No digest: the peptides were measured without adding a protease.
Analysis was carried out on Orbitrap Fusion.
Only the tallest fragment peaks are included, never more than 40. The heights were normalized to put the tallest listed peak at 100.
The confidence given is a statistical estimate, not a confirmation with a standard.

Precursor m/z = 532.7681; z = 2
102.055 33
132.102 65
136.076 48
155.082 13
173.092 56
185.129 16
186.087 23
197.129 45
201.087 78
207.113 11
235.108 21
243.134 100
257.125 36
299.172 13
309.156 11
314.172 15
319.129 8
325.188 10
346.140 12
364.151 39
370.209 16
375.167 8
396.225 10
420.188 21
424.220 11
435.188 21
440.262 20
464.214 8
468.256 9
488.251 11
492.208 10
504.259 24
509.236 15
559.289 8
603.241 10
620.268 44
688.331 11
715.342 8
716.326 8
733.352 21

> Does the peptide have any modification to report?
No modification to report.

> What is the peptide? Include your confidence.
AEYAGQLAEL
Assignment confidence: confident

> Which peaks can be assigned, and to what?
132.102 -> y1; 201.087 -> b2; 364.151 -> b3; 435.188 -> b4; 492.208 -> b5; 620.268 -> b6; 733.352 -> b7; 243.134 -> y2-H2O; 314.172 -> y3-H2O; 346.140 -> b3-H2O; 603.241 -> b6-NH3; 715.342 -> b7-H2O; 716.326 -> b7-NH3; 173.092 -> a2; 464.214 -> a5; 185.129 -> int(LA); 186.087 -> int(GQ); 207.113 -> int(YA-CO); 235.108 -> int(YA); 257.125 -> int(AGQ); 299.172 -> int(GQL); 370.209 -> int(AGQL); 420.188 -> int(YAGQ); 102.055 -> imm. E; 136.076 -> imm. Y

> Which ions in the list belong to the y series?
y1.

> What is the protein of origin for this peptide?
Ski-like protein (SKIL, P12757), residues 627 to 636.

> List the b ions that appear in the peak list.
b2, b3, b4, b5, b6 and b7.